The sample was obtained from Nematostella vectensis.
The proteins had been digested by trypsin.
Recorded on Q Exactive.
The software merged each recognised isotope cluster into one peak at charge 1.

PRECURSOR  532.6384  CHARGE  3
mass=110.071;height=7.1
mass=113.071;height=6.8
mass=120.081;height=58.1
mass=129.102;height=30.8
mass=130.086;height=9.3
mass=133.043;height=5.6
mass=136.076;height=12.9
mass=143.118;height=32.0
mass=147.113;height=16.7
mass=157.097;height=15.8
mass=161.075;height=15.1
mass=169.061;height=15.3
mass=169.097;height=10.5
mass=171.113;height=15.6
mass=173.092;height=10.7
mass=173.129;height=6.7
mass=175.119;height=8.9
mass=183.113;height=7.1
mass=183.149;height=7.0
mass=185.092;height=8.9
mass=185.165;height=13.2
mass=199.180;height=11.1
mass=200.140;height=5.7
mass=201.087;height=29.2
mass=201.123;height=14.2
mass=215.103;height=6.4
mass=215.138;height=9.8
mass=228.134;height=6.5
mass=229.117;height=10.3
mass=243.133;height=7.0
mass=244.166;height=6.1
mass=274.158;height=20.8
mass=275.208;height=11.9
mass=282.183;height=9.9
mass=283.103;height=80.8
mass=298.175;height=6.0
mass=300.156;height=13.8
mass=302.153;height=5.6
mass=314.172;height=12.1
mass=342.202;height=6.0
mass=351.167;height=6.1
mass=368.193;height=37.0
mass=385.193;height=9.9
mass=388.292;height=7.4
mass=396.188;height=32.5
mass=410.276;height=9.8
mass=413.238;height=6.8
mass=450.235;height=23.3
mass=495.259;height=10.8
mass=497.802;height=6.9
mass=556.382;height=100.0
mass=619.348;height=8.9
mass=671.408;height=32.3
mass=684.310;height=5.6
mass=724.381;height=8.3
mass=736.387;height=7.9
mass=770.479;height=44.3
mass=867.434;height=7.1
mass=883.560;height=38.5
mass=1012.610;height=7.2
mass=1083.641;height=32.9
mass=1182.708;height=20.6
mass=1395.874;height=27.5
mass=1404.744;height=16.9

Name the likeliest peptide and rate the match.
* EGNLVAEIVDPALKK	99%

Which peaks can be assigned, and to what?
129.10 y1-18, 130.09 y1-17, 143.12 internal VA-28, 147.11 y1, 169.06 b2-18, 169.10 internal PA, 171.11 internal VA, 173.09 internal AE-28, 200.14 internal NL-28, 201.09 internal AE, 215.10 internal VD, 215.14 internal EI-28, 228.13 internal NL, 243.13 internal EI, 275.21 y2, 282.18 internal PAL, 283.10 b3-18, 300.16 internal VAE, 314.17 internal AEI, 342.20 internal EIV, 388.29 y3, 396.19 b4-18, 410.28 internal PALK, 413.24 internal LVAE, 495.26 b5-18, 497.80 y9-18^2, 556.38 y5, 671.41 y6, 770.48 y7, 883.56 y8, 1012.61 y9, 1083.64 y10, 1182.71 y11

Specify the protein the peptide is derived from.
Actin-interacting protein 1 (NEMVEDRAFT_v1g164461, A7RZB4), residues 221 to 235.

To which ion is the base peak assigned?
m/z 556.382 corresponds to y5, i.e. the last 5 residues (PALKK), charge 1+.

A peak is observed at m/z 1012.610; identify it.
The signal at m/z 1012.610 corresponds to y9, namely the last 9 residues (EIVDPALKK), charge 1+.